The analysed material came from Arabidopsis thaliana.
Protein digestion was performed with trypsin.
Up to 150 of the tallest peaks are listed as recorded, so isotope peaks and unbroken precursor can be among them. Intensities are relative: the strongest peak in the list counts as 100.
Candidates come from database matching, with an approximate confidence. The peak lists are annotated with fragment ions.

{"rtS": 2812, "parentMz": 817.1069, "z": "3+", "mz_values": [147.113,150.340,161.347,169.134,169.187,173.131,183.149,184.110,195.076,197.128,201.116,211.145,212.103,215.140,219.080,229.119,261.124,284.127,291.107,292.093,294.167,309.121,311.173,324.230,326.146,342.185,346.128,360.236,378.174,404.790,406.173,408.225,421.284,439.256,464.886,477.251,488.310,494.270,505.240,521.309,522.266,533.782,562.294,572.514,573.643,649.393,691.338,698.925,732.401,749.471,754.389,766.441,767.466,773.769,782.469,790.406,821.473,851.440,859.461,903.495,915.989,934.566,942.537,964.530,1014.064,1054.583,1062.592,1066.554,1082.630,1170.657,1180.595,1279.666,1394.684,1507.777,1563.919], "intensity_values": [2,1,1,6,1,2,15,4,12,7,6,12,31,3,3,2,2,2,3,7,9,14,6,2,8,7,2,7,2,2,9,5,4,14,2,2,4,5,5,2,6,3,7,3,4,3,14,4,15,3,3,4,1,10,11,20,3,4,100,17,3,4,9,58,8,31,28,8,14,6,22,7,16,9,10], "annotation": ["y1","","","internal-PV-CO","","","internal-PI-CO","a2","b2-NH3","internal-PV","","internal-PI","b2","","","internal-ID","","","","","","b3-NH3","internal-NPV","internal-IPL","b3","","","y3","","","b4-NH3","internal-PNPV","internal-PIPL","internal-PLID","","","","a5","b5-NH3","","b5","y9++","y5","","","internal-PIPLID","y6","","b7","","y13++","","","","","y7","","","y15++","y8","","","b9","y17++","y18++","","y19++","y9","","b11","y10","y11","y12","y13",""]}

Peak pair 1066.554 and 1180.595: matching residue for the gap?
The peaks are 114.041 apart, matching asparagine (N) with residue mass 114.043.

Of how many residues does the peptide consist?
22 amino acid residues.

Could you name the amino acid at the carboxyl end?
K = lysine.

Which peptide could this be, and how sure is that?
1) NPNPVPIPLIDVNYLVESDGRK | 99%

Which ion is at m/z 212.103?
The m/z 212.103 peak is b2, meaning the first 2 residues (NP), charge 1+.

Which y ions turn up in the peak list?
y1, y3, y5, y6, y7, y8, y9, y10, y11, y12, y13, y15, y17, y18 and y19.